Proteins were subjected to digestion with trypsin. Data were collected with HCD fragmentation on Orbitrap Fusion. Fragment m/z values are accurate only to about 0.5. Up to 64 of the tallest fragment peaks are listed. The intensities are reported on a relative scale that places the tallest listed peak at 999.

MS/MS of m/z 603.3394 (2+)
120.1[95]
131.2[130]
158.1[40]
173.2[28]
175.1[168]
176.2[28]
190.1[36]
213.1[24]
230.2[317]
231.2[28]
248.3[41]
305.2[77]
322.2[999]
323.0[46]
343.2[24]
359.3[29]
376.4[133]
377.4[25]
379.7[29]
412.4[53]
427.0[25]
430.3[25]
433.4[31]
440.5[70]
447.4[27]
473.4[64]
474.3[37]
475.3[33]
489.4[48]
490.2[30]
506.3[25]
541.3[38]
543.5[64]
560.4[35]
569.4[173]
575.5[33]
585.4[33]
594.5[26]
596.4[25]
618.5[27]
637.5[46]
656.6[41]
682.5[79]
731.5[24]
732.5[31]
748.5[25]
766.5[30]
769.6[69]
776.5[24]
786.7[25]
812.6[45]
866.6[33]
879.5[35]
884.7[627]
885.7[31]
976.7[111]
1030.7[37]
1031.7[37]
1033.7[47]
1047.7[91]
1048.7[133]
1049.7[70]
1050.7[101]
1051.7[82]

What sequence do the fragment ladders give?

The precursor has m/z 603.3394 and charge 2+, which gives a neutral mass of 1204.664 Da.

y ions, from the C-terminus, starting at water plus a proton (19.018):
y1 175.1: +156.1 = R
y2 322.2: +147.1 = F
y? 637.5: +315.3 = a gap consistent with E + W
y? 766.5: +129.0 = E
y? 879.5: +113.0 = L/I
How far from the last y ion to MH+? 326.2 = P with the terminal +229.16

The b-ion series, read from the N-terminus, with a start of 1.007 (one proton):
b? 569.4: +568.4 = a gap of unknown composition
b? 682.5: +113.1 = L/I
b? 769.6: +87.1 = S
b? 884.7: +115.1 = D
b? 1031.7: +147.0 = F
The last b ion falls 156.0 short of MH+ minus water, which corresponds to R

Result: [TMT6plex]-PLELSDFR, 1204.665 Da (calculated). The ladders do not distinguish L from I.

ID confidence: confident, 99%
What each peak is: immonium F (120.1); y1 (175.1); y2-17 (305.2); y2 (322.2); a2 (412.4); y4-18 (506.3); a3 (541.3); b3 (569.4); y5 (637.5); b4 (682.5); y6-18 (748.5); y6 (766.5); b5 (769.6); b6-18 (866.6); y7 (879.5); b6 (884.7); b6 iso1 (885.7); b7 (1031.7)